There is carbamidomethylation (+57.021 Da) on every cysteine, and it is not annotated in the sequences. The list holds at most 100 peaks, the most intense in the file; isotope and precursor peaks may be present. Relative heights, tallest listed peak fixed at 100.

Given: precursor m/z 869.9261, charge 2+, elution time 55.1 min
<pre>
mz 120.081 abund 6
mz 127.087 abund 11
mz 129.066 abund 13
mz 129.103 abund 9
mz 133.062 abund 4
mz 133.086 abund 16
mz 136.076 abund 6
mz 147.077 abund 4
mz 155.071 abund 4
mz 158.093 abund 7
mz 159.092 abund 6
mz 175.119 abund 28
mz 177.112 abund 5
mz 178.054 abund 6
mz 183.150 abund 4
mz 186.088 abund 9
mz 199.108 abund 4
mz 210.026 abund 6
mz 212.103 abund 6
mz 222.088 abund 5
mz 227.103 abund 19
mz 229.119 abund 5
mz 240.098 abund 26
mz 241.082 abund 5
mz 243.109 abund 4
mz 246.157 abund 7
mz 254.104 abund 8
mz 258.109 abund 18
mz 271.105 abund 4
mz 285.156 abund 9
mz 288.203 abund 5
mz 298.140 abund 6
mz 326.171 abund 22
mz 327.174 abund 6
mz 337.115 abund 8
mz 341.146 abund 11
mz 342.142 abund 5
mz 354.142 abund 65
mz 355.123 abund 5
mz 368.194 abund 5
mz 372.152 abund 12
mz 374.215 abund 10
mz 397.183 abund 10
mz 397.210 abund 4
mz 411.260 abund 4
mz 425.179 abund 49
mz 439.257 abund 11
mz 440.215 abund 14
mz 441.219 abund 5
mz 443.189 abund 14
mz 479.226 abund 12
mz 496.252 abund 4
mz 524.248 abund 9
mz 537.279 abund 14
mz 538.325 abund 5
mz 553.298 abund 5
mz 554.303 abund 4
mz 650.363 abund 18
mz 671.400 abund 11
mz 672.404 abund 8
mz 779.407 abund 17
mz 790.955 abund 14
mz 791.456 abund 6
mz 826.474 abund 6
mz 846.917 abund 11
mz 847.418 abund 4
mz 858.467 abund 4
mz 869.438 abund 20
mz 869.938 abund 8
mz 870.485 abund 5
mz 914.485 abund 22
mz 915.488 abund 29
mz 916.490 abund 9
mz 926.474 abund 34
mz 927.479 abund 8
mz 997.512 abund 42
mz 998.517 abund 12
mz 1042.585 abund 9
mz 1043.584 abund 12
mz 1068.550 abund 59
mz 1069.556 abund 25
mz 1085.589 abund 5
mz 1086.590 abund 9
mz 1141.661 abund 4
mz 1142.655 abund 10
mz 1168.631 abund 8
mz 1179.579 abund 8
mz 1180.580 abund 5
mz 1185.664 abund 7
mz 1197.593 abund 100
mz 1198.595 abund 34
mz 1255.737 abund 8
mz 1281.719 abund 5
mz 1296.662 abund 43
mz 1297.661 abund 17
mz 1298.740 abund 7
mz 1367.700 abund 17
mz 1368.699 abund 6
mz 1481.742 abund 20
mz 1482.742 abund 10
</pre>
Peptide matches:
1. EQNAVEAAFELYQAR - 0.99
Mods: none
Monoisotopic mass: 1737.8322 Da
Mass error: +3.1 ppm
Bond coverage: 13 of 14
Organism: Candidatus Nitrospira
Neutral mass: 1737.838 Da
Residues the ladder does not order: E1-Q2
Fragment annotation:
imm F	120.081
imm Y	136.076
y1-NH3	158.093
y1	175.119
internal-NA	186.088
internal-VE	229.119
b2-H2O	240.098
b2-NH3	241.082
internal-QN	243.109
y2	246.157
b2	258.109
internal-NAV	285.156
b3-H2O	354.142
b3-NH3	355.123
b3	372.152
y3	374.215
b4-H2O	425.179
b4	443.189
b5-H2O	524.248
y4	537.279
y5	650.363
y6	779.407
y7	926.474
y7 isotope	927.479
y8	997.512
y8 isotope	998.517
y9	1068.550
y9 isotope	1069.556
y10-H2O	1179.579
y10-H2O isotope	1180.580
y10	1197.593
y10 isotope	1198.595
y11	1296.662
y11 isotope	1297.661
y12	1367.700
y12 isotope	1368.699
y13	1481.742
y13 isotope	1482.742

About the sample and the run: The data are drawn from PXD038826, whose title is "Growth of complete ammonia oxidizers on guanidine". This sample is of Candidatus Nitrospira inopinata origin. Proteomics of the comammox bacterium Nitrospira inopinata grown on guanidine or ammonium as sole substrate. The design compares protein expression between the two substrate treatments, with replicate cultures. Protease used: trypsin. Mass spectrometer Q Exactive HF, fragmentation HCD.